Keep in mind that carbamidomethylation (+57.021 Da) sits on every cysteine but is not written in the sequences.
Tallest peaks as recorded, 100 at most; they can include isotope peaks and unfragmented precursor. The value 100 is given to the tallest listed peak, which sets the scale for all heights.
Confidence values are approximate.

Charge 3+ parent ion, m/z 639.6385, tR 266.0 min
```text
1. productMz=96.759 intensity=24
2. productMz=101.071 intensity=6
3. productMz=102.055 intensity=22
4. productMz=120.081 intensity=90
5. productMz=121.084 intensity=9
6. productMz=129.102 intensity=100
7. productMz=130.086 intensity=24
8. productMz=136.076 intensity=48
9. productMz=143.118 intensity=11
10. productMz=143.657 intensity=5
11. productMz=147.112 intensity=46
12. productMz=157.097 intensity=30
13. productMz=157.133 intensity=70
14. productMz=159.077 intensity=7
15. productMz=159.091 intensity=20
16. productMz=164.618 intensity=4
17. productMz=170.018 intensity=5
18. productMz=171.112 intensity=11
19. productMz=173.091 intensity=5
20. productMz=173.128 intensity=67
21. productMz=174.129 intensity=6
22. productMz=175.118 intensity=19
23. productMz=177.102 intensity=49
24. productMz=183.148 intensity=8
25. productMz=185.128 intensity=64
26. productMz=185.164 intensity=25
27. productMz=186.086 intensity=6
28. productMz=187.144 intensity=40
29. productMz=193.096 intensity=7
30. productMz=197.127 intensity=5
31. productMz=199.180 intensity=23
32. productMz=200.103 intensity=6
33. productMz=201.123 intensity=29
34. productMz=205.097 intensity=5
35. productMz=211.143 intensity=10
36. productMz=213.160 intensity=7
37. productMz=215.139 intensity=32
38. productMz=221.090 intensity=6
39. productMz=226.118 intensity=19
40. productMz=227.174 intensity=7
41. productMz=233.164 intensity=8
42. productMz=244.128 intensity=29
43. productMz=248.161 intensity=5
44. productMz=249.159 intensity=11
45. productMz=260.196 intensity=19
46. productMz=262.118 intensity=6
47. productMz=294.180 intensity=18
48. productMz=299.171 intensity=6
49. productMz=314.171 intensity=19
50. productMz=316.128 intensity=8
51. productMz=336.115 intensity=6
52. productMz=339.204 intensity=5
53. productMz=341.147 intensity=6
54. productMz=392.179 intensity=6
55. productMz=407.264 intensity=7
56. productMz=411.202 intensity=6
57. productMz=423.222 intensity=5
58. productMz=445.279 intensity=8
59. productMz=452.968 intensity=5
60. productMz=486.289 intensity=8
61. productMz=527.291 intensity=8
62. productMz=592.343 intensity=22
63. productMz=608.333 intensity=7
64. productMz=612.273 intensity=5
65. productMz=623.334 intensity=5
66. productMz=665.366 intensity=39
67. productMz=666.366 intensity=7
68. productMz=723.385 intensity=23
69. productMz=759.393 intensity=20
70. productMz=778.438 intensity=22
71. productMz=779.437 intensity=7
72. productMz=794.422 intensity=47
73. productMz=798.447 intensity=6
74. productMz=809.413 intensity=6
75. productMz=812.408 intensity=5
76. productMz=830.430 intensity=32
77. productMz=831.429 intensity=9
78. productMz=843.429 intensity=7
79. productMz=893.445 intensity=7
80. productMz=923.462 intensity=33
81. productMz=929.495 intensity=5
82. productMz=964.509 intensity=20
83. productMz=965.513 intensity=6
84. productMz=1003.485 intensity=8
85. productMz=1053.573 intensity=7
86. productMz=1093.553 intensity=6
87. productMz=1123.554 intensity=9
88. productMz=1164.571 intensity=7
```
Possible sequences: {"GFGYADFETVADAQNAIK": "highly likely"}
Chemical formula: C86H125N21O29; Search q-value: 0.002; From protein: RRM domain-containing protein (TRIADDRAFT_57615, B3RZY1); Neutral mass: 1915.894 Da; Order not fixed by the main ion series: G1-F2, Y4-T9, D12-Q14, N15-A16
Fragment ions: 101.07 (Imm-Q), 102.06 (Imm-E), 120.08 (Imm-F), 121.08 (Imm-F+i), 129.10 (y1-H2O), 130.09 (y1-NH3), 136.08 (Imm-Y), 147.11 (y1), 177.10 (a2), 205.10 (b2), 260.20 (y2), 262.12 (b3), 299.17 (int(NAI)), 314.17 (y6-NH3(2+)), 445.28 (y4), 759.39 (y7), 812.41 (y8-H2O), 830.43 (y8), 831.43 (y8+i), 929.50 (y9)
Another precursor seems to contribute: GVSLEAMGQLFK, 2+, precursor 640.34. Ions: 157.10 (b2), 244.13 (b3), 294.18 (y2), 407.26 (y3), 592.34 (y5), 723.39 (y6), 794.42 (y7), 923.46 (y8)

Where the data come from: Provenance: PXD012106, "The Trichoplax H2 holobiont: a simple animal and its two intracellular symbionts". Species of origin: Trichoplax sp. H2. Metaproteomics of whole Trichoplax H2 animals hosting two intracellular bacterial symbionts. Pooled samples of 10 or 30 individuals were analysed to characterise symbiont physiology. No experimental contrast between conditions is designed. Experimental condition: material: whole animals. The protease used was trypsin. Mass spectrometer Q Exactive, fragmentation HCD.